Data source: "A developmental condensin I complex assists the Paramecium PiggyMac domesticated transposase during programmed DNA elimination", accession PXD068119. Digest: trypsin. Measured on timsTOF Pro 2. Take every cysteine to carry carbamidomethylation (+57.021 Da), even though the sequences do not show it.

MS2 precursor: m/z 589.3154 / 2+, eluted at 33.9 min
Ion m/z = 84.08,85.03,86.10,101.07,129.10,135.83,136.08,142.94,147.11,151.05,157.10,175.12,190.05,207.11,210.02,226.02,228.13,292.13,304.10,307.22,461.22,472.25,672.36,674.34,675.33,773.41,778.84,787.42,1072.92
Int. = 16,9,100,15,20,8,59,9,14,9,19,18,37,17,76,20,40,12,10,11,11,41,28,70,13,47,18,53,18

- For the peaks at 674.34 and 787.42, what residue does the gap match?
  Spacing 113.08 -> leucine or isoleucine (L/I), residue mass 113.08.

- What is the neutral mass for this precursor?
  First m/z − 1.00728, then × 2: 1176.616 Da.

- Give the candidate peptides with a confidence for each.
  #1 VGAYIGNVDAAK [almost certain]

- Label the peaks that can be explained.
  147.11 y1, 674.34 y7, 787.42 y8, 157.10 b2, 228.13 b3, 129.10 a2, 292.13 int GAY, 84.08 Imm-K-NH3, 86.10 Imm-L/I, 136.08 Imm-Y

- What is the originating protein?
  LamG-like jellyroll fold domain-containing protein (GSPATT00006906001, A0C9Y2), residues 955 to 966.

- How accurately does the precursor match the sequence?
  The calculated value is m/z 589.3142, and the resulting error is +2.0 ppm.

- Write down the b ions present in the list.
  b2 and b3.